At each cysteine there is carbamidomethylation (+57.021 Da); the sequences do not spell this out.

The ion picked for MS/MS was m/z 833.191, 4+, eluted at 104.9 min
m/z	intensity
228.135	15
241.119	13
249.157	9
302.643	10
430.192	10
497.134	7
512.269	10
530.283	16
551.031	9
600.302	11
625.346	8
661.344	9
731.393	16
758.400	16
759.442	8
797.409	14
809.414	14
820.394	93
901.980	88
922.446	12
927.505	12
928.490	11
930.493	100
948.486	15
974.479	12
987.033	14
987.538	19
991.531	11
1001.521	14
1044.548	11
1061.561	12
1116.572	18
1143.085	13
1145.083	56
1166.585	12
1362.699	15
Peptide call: TITDVINIGIGGSDLGPLMVTEALKPYSSGGPR picked at isotope +1 - uncertain, 55%; else TITDVIN[Deamidated]IGIGGSDLGPLMVTEALKPYSSGGPR - outside chance, 35%
Protein's organism: Homo sapiens
Assignments (top candidate): y18^2+ at 930.493, y8 at 820.394, y17^2+ at 901.980, y23^2+ at 1145.083, y19^2+ isotope at 987.538, y22^2+ at 1116.572, y14^2+ at 731.393, b5 at 530.283, y13 at 1362.699, y9 at 948.486, int IN at 228.135, y19^2+ at 987.033, b9 at 927.505, y10 at 1061.561, y20^2+ at 1044.548, b5-18 at 512.269, b6-18 at 625.346

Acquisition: Species of origin: Homo sapiens. The sample: material: lung tissue; clinical group: lung adenocarcinoma tumor; method: nanoLC-MS/MS, Q Exactive Plus, data-dependent, label-free. Proteins were digested with trypsin. Ion dissociation was performed by HCD.